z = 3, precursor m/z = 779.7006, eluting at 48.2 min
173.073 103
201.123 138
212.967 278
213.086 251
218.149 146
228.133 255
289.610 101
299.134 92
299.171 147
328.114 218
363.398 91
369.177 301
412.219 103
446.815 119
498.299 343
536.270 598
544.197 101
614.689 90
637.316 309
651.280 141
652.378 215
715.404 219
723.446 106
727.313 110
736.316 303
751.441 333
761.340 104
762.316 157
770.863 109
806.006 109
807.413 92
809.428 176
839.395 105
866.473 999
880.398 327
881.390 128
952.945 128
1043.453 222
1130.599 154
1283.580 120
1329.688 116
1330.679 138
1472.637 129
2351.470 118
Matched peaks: 213.086: int(DP), 328.114: int(DPD), 369.177: int(PGVD), 498.299: b4, 536.270: y4, 637.316: y5, 652.378: b6, 723.446: a7, 727.313: y12-H2O++, 736.316: y12++, 751.441: b7, 866.473: b8, 880.398: y7, 1043.453: y8
Proposed peptide: VRIEPGVDPDDTYNETPYEK (probable)
Modifications: none | Precursor mass error: -0.4 ppm | Matched intensity: 54% | Measured neutral mass: 2336.080 Da

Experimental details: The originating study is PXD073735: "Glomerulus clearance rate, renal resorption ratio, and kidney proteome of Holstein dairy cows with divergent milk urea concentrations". The material is from Bos taurus. Recorded for this sample: strain: German Holstein; material: kidney cortex and medulla; medium: total mixed ration, 15% crude protein. Proteins were digested with trypsin. The mass spectrometer was Q Exactive HF.